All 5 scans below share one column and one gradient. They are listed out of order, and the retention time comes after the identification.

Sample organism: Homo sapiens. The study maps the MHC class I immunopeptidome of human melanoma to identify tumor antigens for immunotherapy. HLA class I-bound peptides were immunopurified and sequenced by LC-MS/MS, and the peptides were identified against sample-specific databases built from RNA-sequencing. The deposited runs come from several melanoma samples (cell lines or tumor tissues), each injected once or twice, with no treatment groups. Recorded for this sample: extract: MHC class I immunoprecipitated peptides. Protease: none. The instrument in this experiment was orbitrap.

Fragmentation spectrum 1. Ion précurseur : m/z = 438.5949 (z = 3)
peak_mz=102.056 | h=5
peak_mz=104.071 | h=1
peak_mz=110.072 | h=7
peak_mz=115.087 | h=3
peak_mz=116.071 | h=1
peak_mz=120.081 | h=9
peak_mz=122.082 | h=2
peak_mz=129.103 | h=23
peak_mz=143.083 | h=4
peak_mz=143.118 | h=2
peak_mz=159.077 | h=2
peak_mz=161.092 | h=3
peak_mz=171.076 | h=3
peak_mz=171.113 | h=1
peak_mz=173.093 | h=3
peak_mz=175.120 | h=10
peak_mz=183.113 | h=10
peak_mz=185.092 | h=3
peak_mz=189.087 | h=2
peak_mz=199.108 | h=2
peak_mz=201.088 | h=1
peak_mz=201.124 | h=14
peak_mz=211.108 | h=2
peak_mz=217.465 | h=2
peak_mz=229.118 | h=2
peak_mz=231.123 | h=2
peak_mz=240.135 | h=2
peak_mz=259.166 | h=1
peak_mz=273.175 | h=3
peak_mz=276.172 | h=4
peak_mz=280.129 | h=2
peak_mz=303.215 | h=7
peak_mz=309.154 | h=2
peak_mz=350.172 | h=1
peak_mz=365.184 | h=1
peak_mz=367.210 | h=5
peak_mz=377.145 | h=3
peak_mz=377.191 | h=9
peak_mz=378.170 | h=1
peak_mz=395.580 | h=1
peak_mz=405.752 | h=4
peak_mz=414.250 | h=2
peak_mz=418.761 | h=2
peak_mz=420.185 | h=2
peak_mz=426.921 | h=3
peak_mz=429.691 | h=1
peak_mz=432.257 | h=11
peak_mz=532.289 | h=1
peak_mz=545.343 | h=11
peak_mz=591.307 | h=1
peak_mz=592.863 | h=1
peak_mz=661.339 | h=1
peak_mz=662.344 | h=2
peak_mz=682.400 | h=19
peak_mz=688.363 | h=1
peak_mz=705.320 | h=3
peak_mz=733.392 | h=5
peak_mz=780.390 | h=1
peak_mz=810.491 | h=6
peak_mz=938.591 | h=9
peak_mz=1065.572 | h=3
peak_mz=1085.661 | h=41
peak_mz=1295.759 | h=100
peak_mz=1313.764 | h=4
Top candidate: EVFKKHIEKR
P(correct): 99%
Lower-ranked matches: nothing close
Peak assignments: a1 at 102.06, immonium H at 110.07, immonium F at 120.08, y1 at 175.12, a2 at 201.12, b2-18 at 211.11, b2 at 229.12, y4^2 at 273.18, internal FK at 276.17, y2 at 303.22, y9^3 at 395.58, y6^2 at 405.75, y3-18 at 414.25, y3 at 432.26, y4 at 545.34, y9^2 at 592.86, y5 at 682.40, y6 at 810.49, y7 at 938.59, y8 at 1085.66, precursor at 1313.76
RT: 15.4 min

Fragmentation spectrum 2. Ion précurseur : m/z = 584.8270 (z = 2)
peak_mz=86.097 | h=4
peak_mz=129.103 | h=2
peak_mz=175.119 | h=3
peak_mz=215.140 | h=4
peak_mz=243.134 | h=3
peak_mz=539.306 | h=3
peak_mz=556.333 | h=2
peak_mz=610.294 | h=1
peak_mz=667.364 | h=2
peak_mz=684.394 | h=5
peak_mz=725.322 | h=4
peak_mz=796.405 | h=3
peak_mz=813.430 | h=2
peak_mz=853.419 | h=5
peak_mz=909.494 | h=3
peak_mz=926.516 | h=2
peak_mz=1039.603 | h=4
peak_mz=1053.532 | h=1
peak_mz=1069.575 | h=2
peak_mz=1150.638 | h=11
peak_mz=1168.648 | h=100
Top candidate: EIIEQPRQR
P(correct): 99%
Lower-ranked matches: nothing close
Peak assignments: immonium L/I at 86.10, y1 at 175.12, a2 at 215.14, b2 at 243.13, y4-17 at 539.31, y4 at 556.33, y5-17 at 667.36, y5 at 684.39, y6-17 at 796.41, y6 at 813.43, y7-17 at 909.49, y7 at 926.52, y8 at 1039.60, precursor at 1168.65
RT: 29.3 min

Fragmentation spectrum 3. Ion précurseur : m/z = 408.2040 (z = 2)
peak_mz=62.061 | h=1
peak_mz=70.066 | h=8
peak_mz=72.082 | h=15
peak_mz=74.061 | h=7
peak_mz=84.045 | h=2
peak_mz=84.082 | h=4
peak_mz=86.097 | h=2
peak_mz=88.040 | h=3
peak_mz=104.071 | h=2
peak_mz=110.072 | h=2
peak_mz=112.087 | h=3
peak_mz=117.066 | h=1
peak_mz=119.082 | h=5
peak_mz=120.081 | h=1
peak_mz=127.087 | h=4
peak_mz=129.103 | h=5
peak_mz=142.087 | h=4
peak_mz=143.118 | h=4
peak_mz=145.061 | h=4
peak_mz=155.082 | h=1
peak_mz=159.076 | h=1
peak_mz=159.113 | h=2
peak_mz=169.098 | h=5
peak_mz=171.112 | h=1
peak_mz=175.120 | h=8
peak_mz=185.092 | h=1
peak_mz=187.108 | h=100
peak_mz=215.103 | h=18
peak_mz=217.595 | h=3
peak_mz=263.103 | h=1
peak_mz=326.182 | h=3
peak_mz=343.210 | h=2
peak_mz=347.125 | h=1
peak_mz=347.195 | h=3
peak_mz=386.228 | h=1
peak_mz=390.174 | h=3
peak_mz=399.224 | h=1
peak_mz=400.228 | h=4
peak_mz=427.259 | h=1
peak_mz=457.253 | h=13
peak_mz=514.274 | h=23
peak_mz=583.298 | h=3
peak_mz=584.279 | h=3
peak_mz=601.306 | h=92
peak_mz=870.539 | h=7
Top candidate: DVSGGGPAR
P(correct): 99%
Lower-ranked matches: nothing close
Peak assignments: immonium P at 70.07, immonium V at 72.08, a1 at 88.04, immonium R-17 at 112.09, internal SG-28 at 117.07, internal GP-28 at 127.09, internal SG at 145.06, internal GP at 155.08, internal PA at 169.10, y1 at 175.12, a2 at 187.11, b2 at 215.10, y3-17 at 326.18, y3 at 343.21, y4 at 400.23, y5 at 457.25, y6 at 514.27, y7-18 at 583.30, y7-17 at 584.28, y7 at 601.31
RT: 16.7 min

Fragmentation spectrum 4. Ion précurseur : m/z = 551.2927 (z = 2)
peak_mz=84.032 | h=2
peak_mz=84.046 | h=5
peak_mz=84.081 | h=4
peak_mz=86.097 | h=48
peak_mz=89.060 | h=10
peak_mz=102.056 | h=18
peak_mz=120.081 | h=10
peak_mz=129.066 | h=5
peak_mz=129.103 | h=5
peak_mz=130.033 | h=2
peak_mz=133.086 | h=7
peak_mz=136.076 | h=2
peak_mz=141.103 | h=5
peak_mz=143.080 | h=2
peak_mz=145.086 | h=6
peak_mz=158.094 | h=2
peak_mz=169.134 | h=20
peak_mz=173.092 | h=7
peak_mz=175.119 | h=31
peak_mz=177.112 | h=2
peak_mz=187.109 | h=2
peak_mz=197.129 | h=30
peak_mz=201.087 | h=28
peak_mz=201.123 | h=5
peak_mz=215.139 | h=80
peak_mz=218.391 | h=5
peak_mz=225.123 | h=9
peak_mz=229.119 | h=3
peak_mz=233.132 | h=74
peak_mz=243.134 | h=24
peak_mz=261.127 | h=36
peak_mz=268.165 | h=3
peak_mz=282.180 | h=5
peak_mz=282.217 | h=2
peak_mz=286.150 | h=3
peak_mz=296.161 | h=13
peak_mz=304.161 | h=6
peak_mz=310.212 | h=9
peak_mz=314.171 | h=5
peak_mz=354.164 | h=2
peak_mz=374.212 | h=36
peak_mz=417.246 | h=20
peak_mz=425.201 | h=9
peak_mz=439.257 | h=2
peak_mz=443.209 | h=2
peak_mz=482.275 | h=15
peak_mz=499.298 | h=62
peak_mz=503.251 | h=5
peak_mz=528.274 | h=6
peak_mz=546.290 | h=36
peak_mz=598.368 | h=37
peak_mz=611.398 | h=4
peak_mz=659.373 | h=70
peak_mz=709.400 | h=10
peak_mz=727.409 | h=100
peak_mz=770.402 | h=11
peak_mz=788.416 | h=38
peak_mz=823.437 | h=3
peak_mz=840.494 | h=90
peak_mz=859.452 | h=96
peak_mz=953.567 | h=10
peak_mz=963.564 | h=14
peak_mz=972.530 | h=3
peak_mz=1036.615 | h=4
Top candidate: EIAELELER
P(correct): 99%
Lower-ranked matches: nothing close
Peak assignments: immonium E-18 at 84.05, immonium L/I at 86.10, a1 at 102.06, y1-17 at 158.09, internal AE-28 at 173.09, y1 at 175.12, internal AE at 201.09, a2 at 215.14, b2-18 at 225.12, b2 at 243.13, y2-18 at 286.15, b3-18 at 296.16, y2 at 304.16, b3 at 314.17, y3 at 417.25, b4-18 at 425.20, y4-18 at 528.27, y4 at 546.29, y5 at 659.37, y6-18 at 770.40, y6 at 788.42, y7 at 859.45, y8 at 972.53
RT: 61.1 min

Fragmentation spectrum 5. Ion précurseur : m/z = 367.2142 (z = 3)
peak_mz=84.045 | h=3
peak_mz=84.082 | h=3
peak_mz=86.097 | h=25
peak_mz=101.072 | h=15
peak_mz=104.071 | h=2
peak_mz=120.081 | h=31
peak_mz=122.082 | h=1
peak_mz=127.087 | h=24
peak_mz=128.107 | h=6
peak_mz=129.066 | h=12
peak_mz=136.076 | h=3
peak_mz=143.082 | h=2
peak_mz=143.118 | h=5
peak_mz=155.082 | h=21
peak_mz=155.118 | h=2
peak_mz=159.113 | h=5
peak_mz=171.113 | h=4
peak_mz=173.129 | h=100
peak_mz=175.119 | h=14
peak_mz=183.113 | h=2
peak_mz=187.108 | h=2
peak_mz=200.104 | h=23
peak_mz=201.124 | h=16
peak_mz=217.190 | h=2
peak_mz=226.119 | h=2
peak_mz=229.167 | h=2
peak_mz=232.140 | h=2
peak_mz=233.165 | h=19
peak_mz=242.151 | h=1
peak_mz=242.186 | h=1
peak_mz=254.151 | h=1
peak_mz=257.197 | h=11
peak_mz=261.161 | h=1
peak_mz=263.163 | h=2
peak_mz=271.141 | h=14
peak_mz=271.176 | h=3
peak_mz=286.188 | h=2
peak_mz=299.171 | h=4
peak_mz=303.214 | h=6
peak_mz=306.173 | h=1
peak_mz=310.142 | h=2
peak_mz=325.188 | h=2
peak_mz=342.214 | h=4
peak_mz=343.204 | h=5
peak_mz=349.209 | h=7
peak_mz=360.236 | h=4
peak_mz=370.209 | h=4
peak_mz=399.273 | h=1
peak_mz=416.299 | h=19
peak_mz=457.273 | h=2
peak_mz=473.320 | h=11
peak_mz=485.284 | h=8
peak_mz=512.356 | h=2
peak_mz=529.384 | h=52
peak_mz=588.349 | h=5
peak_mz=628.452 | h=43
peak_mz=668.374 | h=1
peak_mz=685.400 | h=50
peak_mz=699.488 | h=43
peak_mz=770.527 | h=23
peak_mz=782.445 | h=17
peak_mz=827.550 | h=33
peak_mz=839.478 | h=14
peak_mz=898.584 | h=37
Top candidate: FIGPPDIKGR
P(correct): 99%
Lower-ranked matches: nothing close
Peak assignments: immonium K-17 at 84.08, immonium L/I at 86.10, immonium F at 120.08, y1 at 175.12, y2 at 232.14, a2 at 233.17, b2 at 261.16, internal PPD at 310.14, y6^2 at 343.20, y3 at 360.24, y4 at 473.32, y5 at 588.35, y6-17 at 668.37, y6 at 685.40, y8 at 839.48
RT: 51.3 min